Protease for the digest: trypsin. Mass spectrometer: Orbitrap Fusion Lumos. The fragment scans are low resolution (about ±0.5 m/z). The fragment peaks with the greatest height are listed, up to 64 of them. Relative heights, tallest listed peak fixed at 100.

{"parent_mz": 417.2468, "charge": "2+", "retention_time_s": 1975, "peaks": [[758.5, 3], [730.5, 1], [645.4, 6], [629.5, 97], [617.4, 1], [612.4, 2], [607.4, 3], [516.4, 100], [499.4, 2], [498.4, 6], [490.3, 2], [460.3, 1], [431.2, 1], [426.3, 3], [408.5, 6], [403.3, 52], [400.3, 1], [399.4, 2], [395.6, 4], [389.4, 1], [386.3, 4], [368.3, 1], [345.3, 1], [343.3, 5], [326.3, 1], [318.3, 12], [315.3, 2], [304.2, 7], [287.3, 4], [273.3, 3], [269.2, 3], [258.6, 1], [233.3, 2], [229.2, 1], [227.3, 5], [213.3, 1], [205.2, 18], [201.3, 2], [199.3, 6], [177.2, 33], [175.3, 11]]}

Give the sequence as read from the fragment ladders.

The neutral mass is 832.479 Da for the 2+ precursor at m/z 417.2468.

From the C-terminus, the y series, with water plus one proton (19.018) as its origin:
y1 175.3: +156.3 = R
y2 304.2: +128.9 = E
y3 403.3: +99.1 = V
y4 516.4: +113.1 = L/I
y5 629.5: +113.1 = L/I
Remaining mass between the last y ion and MH+: 204.0 = a gap that may be F + G, or G + M(+15.99) (this step gives no order)

b ladder as read from the N-terminus, with a proton (1.007) as the base:
b2 205.2: +204.2 = a gap that may be F + G, or G + M(+15.99) (this step gives no order)
b3 318.3: +113.1 = L/I

From these steps alone: {204.2}LLVER. Each L may be isoleucine.

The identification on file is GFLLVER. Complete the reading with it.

204.2: GF, 204.090 by calculation
Calculated mass 832.481 Da; observed 832.479 Da.

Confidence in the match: high
Identified fragments:
| m/z | ion |
|---|---|
| 516.4 | y4 |
| 629.5 | y5 |
| 403.3 | y3 |
| 177.2 | a2 |
| 205.2 | b2 |
| 318.3 | b3 |
| 175.3 | y1 |
| 304.2 | y2 |
| 498.4 | y4-H2O |
| 408.5 | prec-H2O(2+) |
| 287.3 | y2-NH3 |
| 386.3 | y3-NH3 |
| 758.5 | y6-H2O |
| 612.4 | y5-NH3 |